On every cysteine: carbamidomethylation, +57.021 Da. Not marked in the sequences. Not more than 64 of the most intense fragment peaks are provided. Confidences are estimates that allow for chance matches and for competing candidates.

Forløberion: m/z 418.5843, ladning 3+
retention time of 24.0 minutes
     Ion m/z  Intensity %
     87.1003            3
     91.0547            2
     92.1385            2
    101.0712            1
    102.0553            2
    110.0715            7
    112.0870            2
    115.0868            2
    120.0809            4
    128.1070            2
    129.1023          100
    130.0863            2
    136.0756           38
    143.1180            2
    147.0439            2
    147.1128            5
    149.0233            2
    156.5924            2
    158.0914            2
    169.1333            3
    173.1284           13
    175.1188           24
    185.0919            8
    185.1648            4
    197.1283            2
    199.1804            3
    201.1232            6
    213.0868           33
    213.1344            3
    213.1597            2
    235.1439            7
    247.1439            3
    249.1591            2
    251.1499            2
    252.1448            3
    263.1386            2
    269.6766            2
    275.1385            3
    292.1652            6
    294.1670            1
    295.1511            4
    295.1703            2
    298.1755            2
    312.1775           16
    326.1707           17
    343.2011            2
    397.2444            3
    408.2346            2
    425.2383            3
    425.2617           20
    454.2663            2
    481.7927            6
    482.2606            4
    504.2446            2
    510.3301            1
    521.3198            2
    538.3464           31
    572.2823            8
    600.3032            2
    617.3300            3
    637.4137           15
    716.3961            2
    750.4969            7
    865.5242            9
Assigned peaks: [(110.0715, "imm. H"), (112.0870, "imm. R-NH3"), (136.0756, "imm. Y"), (156.5924, "y2 2+"), (158.0914, "y1-NH3"), (175.1188, "y1"), (185.0919, "internal-PD-CO"), (185.1648, "internal-IV-CO"), (213.0868, "internal-PD"), (213.1344, "y3 2+"), (213.1597, "internal-IV"), (251.1499, "internal-LH"), (269.6766, "y4 2+"), (275.1385, "b2-NH3"), (292.1652, "b2"), (294.1670, "y2-H2O"), (295.1511, "y2-NH3"), (312.1775, "y2"), (326.1707, "internal-PDI"), (408.2346, "y3-NH3"), (425.2383, "internal-PDIV"), (425.2617, "y3"), (454.2663, "internal-KPDI"), (481.7927, "y8 2+"), (504.2446, "b4"), (521.3198, "y4-NH3"), (538.3464, "y4"), (600.3032, "b5-NH3"), (617.3300, "b5"), (637.4137, "y5"), (716.3961, "b6"), (750.4969, "y6"), (865.5242, "y7")]
Proposed peptide: YKPDIVLLHR
Chance of being right: 98%
Mods: none; Formula: C59H96N16O14; Theoretical neutral mass: 1252.7292 Da; Backbone bonds with an ion: 8 of 9; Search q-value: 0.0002; Taxon: Methanothermobacter thermautotrophicus; Neutral mass: 1252.731 Da; Residues the ladder does not order: Y1-K2

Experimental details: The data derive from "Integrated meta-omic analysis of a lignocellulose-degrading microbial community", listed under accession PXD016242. Conditions of this sample: organism: SEM1b microbial consortium (Ruminiclostridium thermocellum, Coprothermobacter proteolyticus, Methanothermobacter thermautotrophicus and others); material: cells from culture; medium: spruce cellulose medium; time: 23 h. Digestion protease: trypsin. Fragmentation was carried out by HCD, with Q Exactive as the instrument.